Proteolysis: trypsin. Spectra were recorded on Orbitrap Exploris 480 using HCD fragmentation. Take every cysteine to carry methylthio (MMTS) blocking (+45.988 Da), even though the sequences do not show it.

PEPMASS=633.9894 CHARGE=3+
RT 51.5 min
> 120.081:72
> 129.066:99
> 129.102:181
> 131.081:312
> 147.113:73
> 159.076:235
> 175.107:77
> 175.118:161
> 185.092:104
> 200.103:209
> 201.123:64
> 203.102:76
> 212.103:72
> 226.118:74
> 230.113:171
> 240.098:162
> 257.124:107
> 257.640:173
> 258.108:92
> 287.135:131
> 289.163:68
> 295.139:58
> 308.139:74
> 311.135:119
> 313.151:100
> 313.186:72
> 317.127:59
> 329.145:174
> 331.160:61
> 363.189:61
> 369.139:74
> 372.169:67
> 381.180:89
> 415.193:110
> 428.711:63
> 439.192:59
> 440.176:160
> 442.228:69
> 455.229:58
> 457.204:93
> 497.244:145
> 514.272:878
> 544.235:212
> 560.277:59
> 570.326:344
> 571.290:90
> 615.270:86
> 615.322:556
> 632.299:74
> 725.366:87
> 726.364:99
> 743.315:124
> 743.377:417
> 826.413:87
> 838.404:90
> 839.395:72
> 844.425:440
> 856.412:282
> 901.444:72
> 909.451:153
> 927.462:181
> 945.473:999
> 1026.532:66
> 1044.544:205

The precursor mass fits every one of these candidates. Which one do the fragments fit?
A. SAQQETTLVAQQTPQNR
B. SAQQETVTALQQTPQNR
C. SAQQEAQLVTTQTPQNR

C, i.e. SAQQEAQLVTTQTPQNR.

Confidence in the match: 99%
Assignments:
- 175.118: y1
- 289.163: y2
- 514.272: y4
- 257.640: y4 2+
- 615.322: y5
- 743.377: y6
- 844.425: y7
- 945.473: y8
- 1044.544: y9
- 159.076: b2
- 287.135: b3
- 415.193: b4
- 544.235: b5
- 615.270: b6
- 856.412: b8
- 497.244: y4-NH3
- 725.366: y6-H2O
- 363.189: y6-H2O 2+
- 826.413: y7-H2O
- 927.462: y8-H2O
- 1026.532: y9-H2O
- 838.404: b8-H2O
- 839.395: b8-NH3
- 131.081: a2
- 175.107: int TT-CO
- 185.092: int TT-H2O
- 200.103: int AQ
- 201.123: int VT
- 203.102: int TT
- 212.103: int TQ-H2O
- 226.118: int PQ
- 230.113: int TQ
- 240.098: int QE-H2O
- 257.124: int QQ
- 258.108: int QE
- 311.135: int QEA-H2O
- 313.151: int TTQ-H2O
- 313.186: int AQL
- 329.145: int QEA
- 331.160: int TTQ
- 442.228: int EAQL
- 457.204: int AQQE